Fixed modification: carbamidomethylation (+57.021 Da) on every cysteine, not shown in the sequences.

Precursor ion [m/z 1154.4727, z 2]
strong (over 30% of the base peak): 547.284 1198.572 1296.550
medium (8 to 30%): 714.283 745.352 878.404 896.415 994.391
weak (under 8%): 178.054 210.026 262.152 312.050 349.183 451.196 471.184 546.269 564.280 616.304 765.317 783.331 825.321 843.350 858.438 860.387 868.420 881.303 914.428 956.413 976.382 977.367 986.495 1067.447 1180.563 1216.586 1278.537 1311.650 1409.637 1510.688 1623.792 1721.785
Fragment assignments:
y2	262.152
y3	349.183
y5	547.284
y6	714.283
y8	956.413
y11	1296.550
y12	1409.637
y13	1510.688
y15	1721.785
y6-H3PO4	616.304
y7-H3PO4	745.352
y7-H2O	825.321
y8-H3PO4	858.438
y9-H3PO4	986.495
y9-NH3	1067.447
y11-H3PO4	1198.572
y11-H2O	1278.537
y12-H3PO4	1311.650
y15-H3PO4	1623.792
b9-H2O	881.303
b10-H3PO4	914.428
b10-H2O	994.391
Candidates: {"TSGSSS[+79.9663]PNTIPDQIES[+79.9663]PTSSR": "25%", "TS[+79.9663]GSSSPNTIPDQIES[+79.9663]PTSSR": "20%", "T[+79.9663]SGSSSPNTIPDQIES[+79.9663]PTSSR": "20%", "TSGS[+79.9663]SSPNTIPDQIES[+79.9663]PTSSR": "15%", "other": "20%"}
Neutral mass: 2306.931 Da

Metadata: In terms of species, the sample is from Arabidopsis thaliana.